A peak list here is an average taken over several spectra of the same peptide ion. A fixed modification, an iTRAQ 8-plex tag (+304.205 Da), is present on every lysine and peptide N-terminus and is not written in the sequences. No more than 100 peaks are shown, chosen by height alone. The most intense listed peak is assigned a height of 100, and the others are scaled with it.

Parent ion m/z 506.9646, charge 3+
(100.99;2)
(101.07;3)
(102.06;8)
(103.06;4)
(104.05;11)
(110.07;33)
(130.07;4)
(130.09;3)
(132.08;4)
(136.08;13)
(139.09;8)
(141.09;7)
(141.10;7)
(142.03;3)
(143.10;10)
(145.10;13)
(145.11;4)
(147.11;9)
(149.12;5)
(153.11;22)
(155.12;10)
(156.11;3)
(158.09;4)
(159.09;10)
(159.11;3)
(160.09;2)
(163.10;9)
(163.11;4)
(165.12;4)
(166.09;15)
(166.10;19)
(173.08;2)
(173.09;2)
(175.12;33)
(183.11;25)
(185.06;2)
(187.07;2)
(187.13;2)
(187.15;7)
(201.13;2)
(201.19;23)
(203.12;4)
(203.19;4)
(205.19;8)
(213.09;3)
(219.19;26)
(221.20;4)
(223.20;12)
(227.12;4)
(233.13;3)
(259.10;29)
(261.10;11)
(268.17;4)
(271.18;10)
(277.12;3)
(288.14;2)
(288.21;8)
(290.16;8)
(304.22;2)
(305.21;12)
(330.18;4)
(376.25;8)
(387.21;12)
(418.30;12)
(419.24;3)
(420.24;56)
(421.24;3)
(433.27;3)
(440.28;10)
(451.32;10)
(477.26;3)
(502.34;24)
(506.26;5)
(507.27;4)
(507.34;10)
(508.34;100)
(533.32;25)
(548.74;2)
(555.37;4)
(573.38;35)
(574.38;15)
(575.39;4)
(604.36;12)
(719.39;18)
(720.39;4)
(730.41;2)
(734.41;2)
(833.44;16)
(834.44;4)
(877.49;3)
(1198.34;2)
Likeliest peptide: DIADNIATILR
Confidence: high, 99%
Modified residues: only the fixed ones | Intensity explained: 31% | Source protein: Probable pyridine nucleotide-disulfide oxidoreductase RclA (rclA, P77212) | Position in protein: 200-210
Matched peaks: 420.24 b1, 573.38 y5, 175.12 y1, 533.32 b2, 502.34 y4, 719.39 b4, 833.44 b5, 574.38 y5 13C, 604.36 b3, 305.21 intact tag, 271.18 y2-NH3, 288.21 y2, 158.09 y1-NH3, 575.39 y5 13C2, 720.39 b4 13C, 555.37 y5-H2O, 834.44 b5 13C, 421.24 b1 13C

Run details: The sample was obtained from Escherichia coli. Frag. method: HCD.